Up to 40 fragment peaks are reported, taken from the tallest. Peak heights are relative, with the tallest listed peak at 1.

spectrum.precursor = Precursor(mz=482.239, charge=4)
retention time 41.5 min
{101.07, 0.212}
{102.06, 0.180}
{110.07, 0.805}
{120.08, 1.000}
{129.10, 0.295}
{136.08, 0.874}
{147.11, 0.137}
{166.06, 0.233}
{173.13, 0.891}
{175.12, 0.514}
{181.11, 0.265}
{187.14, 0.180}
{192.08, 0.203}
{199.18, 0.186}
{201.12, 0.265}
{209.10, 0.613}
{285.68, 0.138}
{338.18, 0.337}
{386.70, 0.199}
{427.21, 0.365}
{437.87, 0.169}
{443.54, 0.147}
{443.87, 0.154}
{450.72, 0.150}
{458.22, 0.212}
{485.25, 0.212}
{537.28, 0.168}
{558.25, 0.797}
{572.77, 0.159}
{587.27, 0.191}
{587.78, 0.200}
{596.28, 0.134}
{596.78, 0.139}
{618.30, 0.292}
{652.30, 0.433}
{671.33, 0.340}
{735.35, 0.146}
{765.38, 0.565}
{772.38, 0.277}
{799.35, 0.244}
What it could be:
#1 SIHFLENNAGATLMHDR (0.99)
Modified residues: none | Matched intensity: 51% | Bond coverage: 10 of 16 | Source protein: Ubiquinone biosynthesis monooxygenase COQ6, mitochondrial (COQ6, P53318) | Position in protein: 91-107 | Neutral mass: 1924.927 Da
Explained peaks:
imm F	120.08
a2	173.13
imm H	110.07
y4	558.25
y1	175.12
y3	427.21
y5	671.33
b3	338.18
y6	772.38
b2	201.12
b4	485.25
y6++	386.70
imm E	102.06
y12+++ isotope	443.87
y8++	450.72
y12+++	443.54

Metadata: The analysed material came from Saccharomyces cerevisiae. Protein digestion was performed with trypsin. How were the ions fragmented? By HCD.